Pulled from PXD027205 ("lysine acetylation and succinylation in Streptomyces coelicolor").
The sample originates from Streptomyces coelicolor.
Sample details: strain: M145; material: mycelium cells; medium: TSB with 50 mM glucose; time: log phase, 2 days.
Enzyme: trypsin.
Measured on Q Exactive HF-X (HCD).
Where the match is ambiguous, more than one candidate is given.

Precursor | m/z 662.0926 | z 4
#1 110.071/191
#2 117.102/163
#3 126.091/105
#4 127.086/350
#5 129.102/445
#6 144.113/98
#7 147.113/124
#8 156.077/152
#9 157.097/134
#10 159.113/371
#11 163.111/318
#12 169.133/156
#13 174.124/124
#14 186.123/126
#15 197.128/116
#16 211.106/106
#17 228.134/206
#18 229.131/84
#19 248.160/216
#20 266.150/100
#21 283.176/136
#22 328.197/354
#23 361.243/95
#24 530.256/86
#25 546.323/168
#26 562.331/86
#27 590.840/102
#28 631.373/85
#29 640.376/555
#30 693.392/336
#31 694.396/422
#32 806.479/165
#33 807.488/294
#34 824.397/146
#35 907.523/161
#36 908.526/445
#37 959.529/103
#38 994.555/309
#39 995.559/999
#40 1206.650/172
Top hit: VQPVFDALKPEGDFGAVHAGK(+42.01)VGAGH
Probability correct: 35%
Alternatives: none in contention
Precursor neutral mass: 2644.341 Da
Marked peaks: 228.13 b2; 110.07 immonium H; 1206.65 b11-18; 156.08 y1; 824.40 y17^2; 211.11 b2-17; 126.09 immonium K(ac)-17